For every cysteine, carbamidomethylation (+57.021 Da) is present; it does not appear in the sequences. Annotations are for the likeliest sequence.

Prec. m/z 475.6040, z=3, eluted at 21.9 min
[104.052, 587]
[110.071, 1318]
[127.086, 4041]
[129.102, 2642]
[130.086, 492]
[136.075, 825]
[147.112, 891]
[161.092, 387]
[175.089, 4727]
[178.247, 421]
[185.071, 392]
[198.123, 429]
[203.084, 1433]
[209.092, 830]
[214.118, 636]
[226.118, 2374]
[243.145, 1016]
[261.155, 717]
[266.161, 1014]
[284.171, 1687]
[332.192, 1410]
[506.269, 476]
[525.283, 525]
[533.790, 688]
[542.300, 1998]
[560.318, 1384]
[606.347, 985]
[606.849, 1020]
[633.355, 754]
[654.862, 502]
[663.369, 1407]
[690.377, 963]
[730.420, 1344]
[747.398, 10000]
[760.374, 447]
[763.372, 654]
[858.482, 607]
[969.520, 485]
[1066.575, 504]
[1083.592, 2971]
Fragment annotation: y_1 +K at 147.112; y_2 +H at 284.171; y_4 +YI at 560.318; y_6 +GI at 730.420; y_7 +Q at 858.482; y_9 +PQ at 1083.592; y_9++ at 542.300; y_10++ +K at 606.347; y_11++ +N at 663.369; b_2 +VN at 214.118; y_1-H2O at 129.102; y_1-NH3 at 130.086; y_2-H2O at 266.161; y_8-NH3 at 969.520; y_9-NH3 at 1066.575; y_9-NH3++ at 533.790; y_11-NH3++ at 654.862; b_9-NH3++ at 506.269; imm. H at 110.071; imm. Y at 136.075; y_10++ isotope at 606.849
Ranking:
1) VNKPQQGIYIHK (0.99)
PTMs: none
Molecular formula: C65H105N19O17
Precursor mass error: -2.4 ppm
Bonds covered: 8 of 11
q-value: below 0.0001

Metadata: Species sampled: Prevotella intermedia ATCC 25611 = DSM 20706. Sample details: strain: ATCC 25611. The protease here was trypsin. Acquisition instrument: Orbitrap Fusion Lumos.